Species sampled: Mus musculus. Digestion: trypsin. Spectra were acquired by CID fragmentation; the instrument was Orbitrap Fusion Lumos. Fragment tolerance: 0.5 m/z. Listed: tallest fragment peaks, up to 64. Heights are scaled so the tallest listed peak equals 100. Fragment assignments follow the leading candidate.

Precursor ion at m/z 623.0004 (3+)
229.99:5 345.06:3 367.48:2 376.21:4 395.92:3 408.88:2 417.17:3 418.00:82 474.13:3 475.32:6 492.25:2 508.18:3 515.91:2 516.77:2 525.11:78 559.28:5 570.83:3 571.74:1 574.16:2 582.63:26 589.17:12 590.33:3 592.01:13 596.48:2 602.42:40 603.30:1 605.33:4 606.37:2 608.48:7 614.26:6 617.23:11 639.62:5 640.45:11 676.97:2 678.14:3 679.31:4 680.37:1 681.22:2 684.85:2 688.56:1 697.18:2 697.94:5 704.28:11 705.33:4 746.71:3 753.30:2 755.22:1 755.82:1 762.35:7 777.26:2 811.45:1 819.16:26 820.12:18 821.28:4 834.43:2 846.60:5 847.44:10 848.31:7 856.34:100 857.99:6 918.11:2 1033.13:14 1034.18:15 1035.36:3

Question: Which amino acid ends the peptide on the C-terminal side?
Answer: The residue is lysine (K).

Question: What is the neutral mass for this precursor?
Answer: The m/z less the proton mass (1.00728), all multiplied by 3, is 1865.979 Da.

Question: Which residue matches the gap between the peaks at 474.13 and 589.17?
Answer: Peak-to-peak difference 115.04; matches aspartate (D), residue mass 115.03.

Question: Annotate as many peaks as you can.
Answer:
376.21  y1 +K[+229.1629]
418.00  y3++ +TK[+229.1629]
475.32  y4++ +D
525.11  y5++ +V
582.63  y6++ +D
697.18  y8++ +DD
345.06  b1 +[+229.1629]-D
474.13  b2 +E
589.17  b3 +D
704.28  b4 +D
819.16  b5 +D
1033.13  b7 +VD
617.23  precursor-H2O+++
590.33  b3 isotope
705.33  b4 isotope

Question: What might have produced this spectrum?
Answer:
- [+229.1629]-DEDDDVDTK[+229.1629]K[+229.1629]: 0.99

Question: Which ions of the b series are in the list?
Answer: b1, b2, b3, b4, b5 and b7.